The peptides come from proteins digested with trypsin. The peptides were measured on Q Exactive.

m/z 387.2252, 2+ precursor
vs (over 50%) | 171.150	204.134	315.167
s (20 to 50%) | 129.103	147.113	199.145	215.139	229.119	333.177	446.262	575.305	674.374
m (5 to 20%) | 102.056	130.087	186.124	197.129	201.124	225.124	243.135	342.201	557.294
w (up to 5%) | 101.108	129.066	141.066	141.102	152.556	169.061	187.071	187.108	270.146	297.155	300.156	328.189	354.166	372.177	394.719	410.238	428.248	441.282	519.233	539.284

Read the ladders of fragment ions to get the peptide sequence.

The 2+ precursor ion, m/z 387.2252, has neutral mass 772.436 Da.

y ions: C-terminus first, starting mass water plus a proton (19.018):
y1 147.113: +128.095 = K
y2 204.134: +57.021 = G
y3 333.177: +129.043 = E
y4 446.262: +113.085 = L/I
y5 575.305: +129.043 = E
y6 674.374: +99.069 = V
End of the y ladder to MH+: 99.07 = V

We read the b series from the N-terminus, starting from a proton (1.007):
b2 199.145: +198.138 = a mass that would fit V + V
b3 328.189: +129.044 = E

For the matched peptide, VVELEGK, the calculated mass is 772.433 Da. These steps cannot tell L from I.

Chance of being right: 99%
Fragment annotation: a2 at 171.150; y2 at 204.134; y3-H2O at 315.167; y5 at 575.305; y1-H2O at 129.103; y3 at 333.177; internal EL-CO at 215.139; y4 at 446.262; internal VE at 229.119; y6 at 674.374; b2 at 199.145; y1 at 147.113; y5-H2O at 557.294; internal EL at 243.135; imm(E) at 102.056; y2-H2O at 186.124; y1-NH3 at 130.087; internal VE-CO at 201.124; internal EL-H2O at 225.124; internal VEL at 342.201; internal EG at 187.071; internal ELE-H2O at 354.166; internal LEG at 300.156; y2-NH3 at 187.108; y4-H2O at 428.248; imm(K) at 101.108; internal EG-H2O at 169.061; internal ELE at 372.177; b3 at 328.189